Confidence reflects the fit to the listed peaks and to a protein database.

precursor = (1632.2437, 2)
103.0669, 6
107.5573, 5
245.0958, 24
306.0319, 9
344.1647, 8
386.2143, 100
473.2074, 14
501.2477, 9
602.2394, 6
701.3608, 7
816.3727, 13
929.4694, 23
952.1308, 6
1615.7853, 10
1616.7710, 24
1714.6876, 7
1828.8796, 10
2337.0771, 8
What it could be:
1) SLGYDLPM[Oxidation]VEEGEPDPEFEAILDTVDPNR (confidence 60%)
Explained peaks: 245.0958: internal PM[Oxidation]; 344.1647: internal PM[Oxidation]V; 386.2143: y3; 473.2074: internal DLPM[Oxidation]; 501.2477: y4; 701.3608: y6; 816.3727: y7; 929.4694: y8; 1615.7853: y14

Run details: The origin of the sample is Homo sapiens. Recorded for this sample: run type: fraction series; material: kidney cortex biopsy, pooled; fraction: gel slice 04. The enzyme used for digestion was trypsin. What were the spectra measured on? Q Exactive HF.